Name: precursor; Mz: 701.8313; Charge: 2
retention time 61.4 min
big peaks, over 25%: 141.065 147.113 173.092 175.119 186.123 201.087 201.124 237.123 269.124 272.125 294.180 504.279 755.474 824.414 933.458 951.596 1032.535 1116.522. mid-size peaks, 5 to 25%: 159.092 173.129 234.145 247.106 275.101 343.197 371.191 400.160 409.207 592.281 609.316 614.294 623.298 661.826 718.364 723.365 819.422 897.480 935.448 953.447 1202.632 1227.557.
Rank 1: GTQYETNSLDFK [very strong]
Mods: none
Chemical formula: C61H91N15O23
Share of listed intensity explained: 32%
Order not shown by the fragments: G1-Q3, S8-L9
Fragment annotation: 147.11: y1; 294.18: y2; 409.21: y3; 609.32: y5; 723.37: y6; 824.41: y7; 953.45: y8; 1116.52: y9; 504.28: y4-H2O; 935.45: y8-H2O; 1227.56: y10-NH3; 141.07: b2-H2O; 269.12: b3-H2O

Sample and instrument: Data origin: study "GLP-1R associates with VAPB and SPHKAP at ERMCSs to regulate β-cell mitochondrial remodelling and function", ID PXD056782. Sample: Rattus norvegicus. The study asks how the activated GLP-1 receptor in pancreatic beta cells links to mitochondrial remodelling. Anti-FLAG co-immunoprecipitates from rat INS-1 832/3 cells stably expressing SNAP/FLAG-tagged human GLP-1R were analysed by label-free LC-MS/MS to define receptor interactors under vehicle versus brief agonist stimulation. Sample conditions: material: beta cell line (insulinoma cells); extract: anti-FLAG co-immunoprecipitate, on-bead tryptic digest. Protease for the digest: trypsin. Spectra were recorded on Q Exactive using HCD fragmentation.